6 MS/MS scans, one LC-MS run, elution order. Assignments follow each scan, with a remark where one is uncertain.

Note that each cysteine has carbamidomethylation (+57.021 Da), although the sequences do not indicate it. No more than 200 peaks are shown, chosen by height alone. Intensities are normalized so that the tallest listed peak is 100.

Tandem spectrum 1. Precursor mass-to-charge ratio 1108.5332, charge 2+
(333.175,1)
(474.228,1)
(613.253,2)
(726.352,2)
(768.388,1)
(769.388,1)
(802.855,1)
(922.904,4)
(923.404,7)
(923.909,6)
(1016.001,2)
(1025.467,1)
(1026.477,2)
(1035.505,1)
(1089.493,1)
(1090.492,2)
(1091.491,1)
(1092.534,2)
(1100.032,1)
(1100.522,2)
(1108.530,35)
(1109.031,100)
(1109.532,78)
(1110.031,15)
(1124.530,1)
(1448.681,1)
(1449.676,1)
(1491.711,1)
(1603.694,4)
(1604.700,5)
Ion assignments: 333.175 y3 +GEK; 768.388 y8; 1035.505 y11 +PP(ox)G; 1092.534 y12 +G; 726.352 b8; 1025.467 b11 +P(ox)GE; 1124.530 b12 +V; 1448.681 b16; 1026.477 b23-H2O++; 1100.032 prec-NH3++; 1108.530 prec++; 769.388 y8 M+1; 1449.676 b16 M+1
What it could be:
  GETGPAGRP(ox)GEVGPP(ox)GPP(ox)GPAGEK - 0.35
  something else - 0.65

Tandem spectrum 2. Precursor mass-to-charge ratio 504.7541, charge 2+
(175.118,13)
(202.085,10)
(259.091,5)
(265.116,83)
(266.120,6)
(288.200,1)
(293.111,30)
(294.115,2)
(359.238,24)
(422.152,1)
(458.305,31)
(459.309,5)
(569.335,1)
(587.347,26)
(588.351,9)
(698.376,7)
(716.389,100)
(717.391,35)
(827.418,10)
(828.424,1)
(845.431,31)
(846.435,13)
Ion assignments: 175.118 y1 +R; 288.200 y2 +L; 359.238 y3 +A; 458.305 y4 +V; 587.347 y5 +E; 716.389 y6 +E; 845.431 y7 +E; 293.111 b2 +YE; 422.152 b3 +E; 569.335 y5-H2O; 698.376 y6-H2O; 827.418 y7-H2O; 265.116 a2; 259.091 int. EE; 266.120 a2 M+1; 294.115 b2 M+1; 459.309 y4 M+1; 588.351 y5 M+1; 717.391 y6 M+1; 828.424 y7-H2O M+1; 846.435 y7 M+1
What it could be:
  YEEEVALR - 0.85
  something else - 0.15
Precursor mass error: +1.3 ppm
Explained intensity: 98%

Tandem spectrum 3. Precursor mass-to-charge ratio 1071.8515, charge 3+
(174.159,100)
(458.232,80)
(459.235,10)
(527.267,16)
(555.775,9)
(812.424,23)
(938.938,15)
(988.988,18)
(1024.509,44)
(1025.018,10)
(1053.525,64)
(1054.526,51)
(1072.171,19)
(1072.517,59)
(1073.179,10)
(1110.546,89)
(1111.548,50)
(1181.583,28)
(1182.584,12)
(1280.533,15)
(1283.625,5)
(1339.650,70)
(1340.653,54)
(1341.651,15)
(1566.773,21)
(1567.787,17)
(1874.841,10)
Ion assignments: 458.232 y4; 812.424 y8; 1053.525 y11 +PSG; 527.267 y11++; 1110.546 y12 +G; 555.775 y12++; 1181.583 y13 +A; 1339.650 y15 +GT; 1566.773 y18 +GAV; 459.235 y4 M+1; 1054.526 y11 M+1; 1111.548 y12 M+1; 1182.584 y13 M+1; 1340.653 y15 M+1; 1341.651 y15 M+2; 1567.787 y18 M+1
What it could be:
  GPSGPP(ox)GP(ox)DGNKGEP(ox)GVVGAVGTAGPSGPSGLPGER - 0.10
  GPSGP(ox)P(ox)GPDGNKGEP(ox)GVVGAVGTAGPSGPSGLPGER - 0.10
  GP(ox)SGPP(ox)GPDGNKGEP(ox)GVVGAVGTAGPSGPSGLPGER - 0.10
  something else - 0.70
Positional isomers that this scan does not fully resolve.

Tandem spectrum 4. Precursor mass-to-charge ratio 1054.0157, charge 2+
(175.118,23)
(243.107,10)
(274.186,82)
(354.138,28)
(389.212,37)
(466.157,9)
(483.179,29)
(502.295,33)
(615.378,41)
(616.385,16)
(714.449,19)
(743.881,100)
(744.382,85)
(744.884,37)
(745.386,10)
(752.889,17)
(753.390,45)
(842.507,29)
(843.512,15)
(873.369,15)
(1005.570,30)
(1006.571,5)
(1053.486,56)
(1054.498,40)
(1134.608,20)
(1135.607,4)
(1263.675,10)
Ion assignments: 175.118 y1 +R; 274.186 y2 +V; 389.212 y3 +D; 502.295 y4 +L; 615.378 y5 +L; 714.449 y6 +V; 842.507 y7 +Q; 1005.570 y8 +Y; 1134.608 y9 +E; 616.385 y5 M+1; 843.512 y7 M+1; 1006.571 y8 M+1; 1135.607 y9 M+1
What it could be:
  SDLERQ(deam)NQ(deam)EYQVLLDVR - 0.25
  SDLER(cit)QN(deam)QEYQVLLDVR - 0.15
  SDLER(cit)QNQ(deam)EYQVLLDVR - 0.15
  SDLER(cit)Q(deam)NQEYQVLLDVR - 0.15
  something else - 0.30
Positional isomers that this scan does not fully resolve.

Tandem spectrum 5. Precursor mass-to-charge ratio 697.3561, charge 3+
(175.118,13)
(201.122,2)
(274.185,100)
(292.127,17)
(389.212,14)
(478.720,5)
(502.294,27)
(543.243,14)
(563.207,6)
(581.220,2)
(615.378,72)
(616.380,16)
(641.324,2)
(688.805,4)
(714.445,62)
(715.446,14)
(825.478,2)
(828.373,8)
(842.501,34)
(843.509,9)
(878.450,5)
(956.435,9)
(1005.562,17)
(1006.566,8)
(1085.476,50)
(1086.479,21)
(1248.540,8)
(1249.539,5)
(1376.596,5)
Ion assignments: 175.118 y1 +R; 274.185 y2 +V; 389.212 y3 +D; 502.294 y4 +L; 615.378 y5 +L; 714.445 y6 +V; 842.501 y7 +Q; 1005.562 y8 +Y; 828.373 b7; 956.435 b8 +Q; 478.720 b8++; 1085.476 b9 +E; 543.243 b9++; 1248.540 b10 +Y; 1376.596 b11 +Q; 688.805 b11++; 825.478 y7-NH3; 292.127 int. YQ; 616.380 y5 M+1; 715.446 y6 M+1; 843.509 y7 M+1; 1006.566 y8 M+1; 1086.479 b9 M+1; 1249.539 b10 M+1
What it could be:
  ADLERQN(deam)QEYQVLLDVR - 0.50
  ADLERQ(deam)NQEYQVLLDVR - 0.40
Positional isomers that this scan does not fully resolve.

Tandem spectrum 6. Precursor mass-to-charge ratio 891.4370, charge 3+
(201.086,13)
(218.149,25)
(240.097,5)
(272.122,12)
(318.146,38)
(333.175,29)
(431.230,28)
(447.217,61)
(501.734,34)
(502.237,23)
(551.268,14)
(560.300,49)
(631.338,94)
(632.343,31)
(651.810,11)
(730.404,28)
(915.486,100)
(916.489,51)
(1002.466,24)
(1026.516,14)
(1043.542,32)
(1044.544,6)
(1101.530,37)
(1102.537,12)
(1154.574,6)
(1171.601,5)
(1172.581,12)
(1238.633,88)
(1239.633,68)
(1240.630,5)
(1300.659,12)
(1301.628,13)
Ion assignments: 218.149 y2 +AK; 333.175 y3 +D; 447.217 y4 +N; 560.300 y5 +L; 631.338 y6 +A; 201.086 b2 +AQ(deam); 272.122 int. AEA; 632.343 y6 M+1
What it could be:
  AQ(deam)RCKLEGAIAEAEQQGEAALNDAK - 0.50
  AQRCKLEGAIAEAEQ(deam)QGEAALNDAK - 0.25
  AQRCKLEGAIAEAEQQ(deam)GEAALNDAK - 0.15
  something else - 0.10

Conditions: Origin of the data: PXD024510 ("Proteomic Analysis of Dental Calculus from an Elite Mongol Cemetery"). The sample analysed here came from Homo sapiens. Shotgun palaeoproteomics of ancient human dental calculus from Mongol-era elite individuals in permafrost burials was used to detect dietary proteins, especially milk proteins from yak, horse, cattle and sheep/goat. Calculus from 11 adult individuals was analysed, one run per individual, with no experimental groups. The sample: material: dental calculus (archaeological); extract: SP3 protein extraction, trypsin digest. Digestion was done with trypsin.